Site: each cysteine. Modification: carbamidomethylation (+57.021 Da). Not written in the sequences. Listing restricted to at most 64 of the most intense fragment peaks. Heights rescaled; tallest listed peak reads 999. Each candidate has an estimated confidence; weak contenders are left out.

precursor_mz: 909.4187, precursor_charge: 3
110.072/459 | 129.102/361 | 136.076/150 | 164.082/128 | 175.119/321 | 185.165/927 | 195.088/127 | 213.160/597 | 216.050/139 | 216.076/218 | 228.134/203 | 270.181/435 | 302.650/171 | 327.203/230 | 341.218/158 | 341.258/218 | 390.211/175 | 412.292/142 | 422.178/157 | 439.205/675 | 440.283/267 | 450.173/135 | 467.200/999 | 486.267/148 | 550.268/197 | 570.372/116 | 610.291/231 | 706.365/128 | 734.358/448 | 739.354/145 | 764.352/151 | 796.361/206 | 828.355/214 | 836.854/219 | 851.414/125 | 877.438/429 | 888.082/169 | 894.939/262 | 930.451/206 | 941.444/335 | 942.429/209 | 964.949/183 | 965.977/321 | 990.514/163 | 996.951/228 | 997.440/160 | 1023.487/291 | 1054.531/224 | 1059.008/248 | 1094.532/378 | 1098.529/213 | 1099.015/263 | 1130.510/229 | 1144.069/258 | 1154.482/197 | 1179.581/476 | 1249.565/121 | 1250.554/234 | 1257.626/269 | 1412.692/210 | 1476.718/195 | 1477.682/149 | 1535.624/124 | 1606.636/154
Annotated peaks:
y1 175.12
y4 550.27
y6 828.36
y7 941.44
y8 1054.53
y12 1476.72
y17^2 996.95
y20^2 1130.51
b5 467.20
b8 734.36
b13 1250.55
b17^2 836.85
y4-64 486.27
y7-64 877.44
y17-64^2 964.95
y20-64^2 1098.53
b5-17 450.17
a5 439.21
a8 706.37
precursor-64^3 888.08
imm. H 110.07
imm. Y 136.08
Proposed peptides: {"ANSGHPGLPMGCAPMGHILYDEVM[Oxidation]R": "90%"}
Chemical formula: C115H180N34O35S4
Mass error: +4.0 ppm
Share of listed intensity explained: 39%
Cleavages seen: 8 of 24
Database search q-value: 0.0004
From protein: transketolase (LOC100837200, I1H1V5)
Residues: 100-124
Precursor neutral mass: 2725.234 Da

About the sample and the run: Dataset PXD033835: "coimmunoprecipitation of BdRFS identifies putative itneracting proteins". This sample is of Brachypodium distachyon origin. Conditions of this sample: material: leaf; health: healthy; extract: co-immunoprecipitation eluate, in-gel trypsin digest. The digesting enzyme was trypsin. Fragment spectra were generated by HCD and measured on Q Exactive HF.